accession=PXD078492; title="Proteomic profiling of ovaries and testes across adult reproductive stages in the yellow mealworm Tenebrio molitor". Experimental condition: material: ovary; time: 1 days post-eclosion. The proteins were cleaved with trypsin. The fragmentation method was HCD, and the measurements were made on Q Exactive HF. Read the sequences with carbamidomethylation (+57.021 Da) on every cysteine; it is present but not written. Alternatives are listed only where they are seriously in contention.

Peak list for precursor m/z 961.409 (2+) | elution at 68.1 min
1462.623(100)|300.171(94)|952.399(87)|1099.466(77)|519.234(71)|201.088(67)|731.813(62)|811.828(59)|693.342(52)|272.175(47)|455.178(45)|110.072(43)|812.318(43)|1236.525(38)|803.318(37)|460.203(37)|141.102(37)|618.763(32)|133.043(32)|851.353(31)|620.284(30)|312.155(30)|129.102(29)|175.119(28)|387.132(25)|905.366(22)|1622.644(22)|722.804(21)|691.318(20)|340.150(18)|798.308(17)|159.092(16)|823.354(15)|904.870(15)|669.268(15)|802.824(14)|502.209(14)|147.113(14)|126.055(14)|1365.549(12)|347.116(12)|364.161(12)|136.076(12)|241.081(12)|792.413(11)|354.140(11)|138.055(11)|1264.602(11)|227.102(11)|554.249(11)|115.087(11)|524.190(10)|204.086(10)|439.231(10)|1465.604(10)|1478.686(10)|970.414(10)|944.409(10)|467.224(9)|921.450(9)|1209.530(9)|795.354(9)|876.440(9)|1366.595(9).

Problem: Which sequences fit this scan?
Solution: IWCPEHFTCATPSCR (confidence 99%)

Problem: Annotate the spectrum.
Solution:
| m/z | ion |
|---|---|
| 1462.623 | y12 |
| 300.171 | b2 |
| 952.399 | y8 |
| 1099.466 | y9 |
| 519.234 | y4 |
| 731.813 | y12^2 |
| 811.828 | y13^2 |
| 272.175 | a2 |
| 110.072 | immonium H |
| 1236.525 | y10 |
| 803.318 | y13-NH3^2 |
| 460.203 | b3 |
| 618.763 | y10^2 |
| 133.043 | immonium C(cam) |
| 851.353 | y7 |
| 620.284 | y5 |
| 175.119 | y1 |
| 387.132 | CPE internal |
| 905.366 | y14^2 13C |
| 1622.644 | y13 |
| 722.804 | y12-H2O^2 |
| 691.318 | y6 |
| 159.092 | immonium W |
| 823.354 | b6 |
| 904.870 | y14^2 |
| 802.824 | y13-H2O^2 |
| 502.209 | y4-NH3 |
| 347.116 | WC internal |
| 364.161 | PEH internal |
| 227.102 | PE internal |
| 524.190 | CPEH internal |
| 970.414 | b7 |

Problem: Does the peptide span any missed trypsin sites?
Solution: Zero.

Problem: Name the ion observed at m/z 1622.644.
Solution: m/z 1622.644 = y13; the last 13 residues (CPEHFTCATPSCR), charge 1+.

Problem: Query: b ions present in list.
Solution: b2, b3, b6 and b7.

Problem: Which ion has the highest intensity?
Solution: It is y12 at m/z 1462.623: the last 12 residues (PEHFTCATPSCR), charge 1+.